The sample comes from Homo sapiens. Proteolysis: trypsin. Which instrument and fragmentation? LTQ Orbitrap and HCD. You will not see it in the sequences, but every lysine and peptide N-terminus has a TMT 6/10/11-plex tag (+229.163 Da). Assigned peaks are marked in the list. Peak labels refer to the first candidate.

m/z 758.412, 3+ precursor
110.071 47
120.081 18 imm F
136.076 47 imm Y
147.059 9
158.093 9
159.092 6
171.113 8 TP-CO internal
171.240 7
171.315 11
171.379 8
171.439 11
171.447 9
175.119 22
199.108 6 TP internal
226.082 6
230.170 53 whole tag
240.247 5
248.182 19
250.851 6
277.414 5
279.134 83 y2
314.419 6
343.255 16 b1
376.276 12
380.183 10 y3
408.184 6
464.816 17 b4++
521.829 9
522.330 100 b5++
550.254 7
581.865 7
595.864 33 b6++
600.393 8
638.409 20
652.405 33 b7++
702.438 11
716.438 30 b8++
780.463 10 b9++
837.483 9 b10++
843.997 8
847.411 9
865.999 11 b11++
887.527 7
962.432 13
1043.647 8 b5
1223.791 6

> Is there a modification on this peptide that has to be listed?
The answer is no.

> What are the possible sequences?
LIKDDFLQQNGYTPY (high)

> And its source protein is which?
V-type proton ATPase catalytic subunit A (ATP6V1A, P38606), residues 514 to 528.

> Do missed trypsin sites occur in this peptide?
1 missed: after K3.